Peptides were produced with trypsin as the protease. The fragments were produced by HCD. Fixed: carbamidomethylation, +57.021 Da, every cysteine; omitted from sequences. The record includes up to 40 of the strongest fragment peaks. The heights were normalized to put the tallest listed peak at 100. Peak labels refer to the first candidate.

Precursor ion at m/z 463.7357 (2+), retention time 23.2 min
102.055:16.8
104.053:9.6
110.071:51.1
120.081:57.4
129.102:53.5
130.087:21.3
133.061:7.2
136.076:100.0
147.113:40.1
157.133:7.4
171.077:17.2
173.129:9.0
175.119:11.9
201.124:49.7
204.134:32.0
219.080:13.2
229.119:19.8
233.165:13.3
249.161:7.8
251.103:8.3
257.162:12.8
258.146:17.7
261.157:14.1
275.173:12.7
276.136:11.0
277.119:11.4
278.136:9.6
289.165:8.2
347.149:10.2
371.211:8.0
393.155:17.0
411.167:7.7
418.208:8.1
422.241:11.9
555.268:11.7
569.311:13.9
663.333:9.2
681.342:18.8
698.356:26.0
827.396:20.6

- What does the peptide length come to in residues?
  7 residues.

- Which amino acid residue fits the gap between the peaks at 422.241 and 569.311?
  They sit 147.070 apart, and that matches phenylalanine (F) (residue mass 147.068).

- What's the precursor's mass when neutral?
  It comes to 925.457 Da, via (m/z − 1.00728) × 2.

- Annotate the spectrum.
  - 120.081: imm(F)
- 129.102: y1-H2O
- 201.124: a2
- 147.113: y1
- 698.356: y5
- 130.087: y1-NH3
- 827.396: y6
- 229.119: b2
- 258.146: y2-NH3
- 102.055: imm(E)
- 569.311: y4
- 257.162: y2-H2O
- 275.173: y2
- 422.241: y3

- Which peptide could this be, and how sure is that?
  * VEEFFQK (0.99)

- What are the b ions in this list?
  b2.

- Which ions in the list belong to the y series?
  y1, y2, y3, y4, y5 and y6.

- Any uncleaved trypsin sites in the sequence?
  Missed cleavages: none.